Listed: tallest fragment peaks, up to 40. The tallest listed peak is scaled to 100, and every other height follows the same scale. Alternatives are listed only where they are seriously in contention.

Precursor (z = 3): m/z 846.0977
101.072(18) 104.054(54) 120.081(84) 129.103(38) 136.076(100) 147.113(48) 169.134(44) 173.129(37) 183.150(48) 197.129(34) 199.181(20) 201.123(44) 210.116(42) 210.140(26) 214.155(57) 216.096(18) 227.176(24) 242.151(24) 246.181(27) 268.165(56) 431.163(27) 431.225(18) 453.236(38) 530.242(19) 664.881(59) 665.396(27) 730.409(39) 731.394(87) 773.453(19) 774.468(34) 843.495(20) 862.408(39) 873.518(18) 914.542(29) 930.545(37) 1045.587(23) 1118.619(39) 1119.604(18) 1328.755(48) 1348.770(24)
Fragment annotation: 147.113 is y1 +K; 246.181 is y2 +V; 730.409 is y7; 843.495 is y8 +I; 1118.619 is y11 +GFA; 1328.755 is y13 +PL; 664.881 is y13++; 129.103 is y1-H2O; 431.163 is b4-NH3; 101.072 is a1; 242.151 is internal AIG; 268.165 is internal PLG; 104.054 is immonium M; 120.081 is immonium F
Putative peptide: QTM(ox)AVISDMSQPLGFAIGNALEVK, fairly high
Modified residues: oxidation on M3 | Theoretical neutral mass: 2535.2713 Da | Matched intensity: 39% | Backbone bonds with an ion: 6 of 23 | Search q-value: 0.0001 | Protein: Pyrimidine-nucleoside phosphorylase (pdp, P39142) | Order not fixed by the main ion series: Q1-Q11, P12-L13, G14-A16, G18-E22

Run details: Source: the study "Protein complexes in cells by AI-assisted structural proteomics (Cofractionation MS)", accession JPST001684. Sample origin: Bacillus subtilis subsp. subtilis str. 168. The enzyme used for digestion was trypsin. The instrument in this experiment was Q Exactive.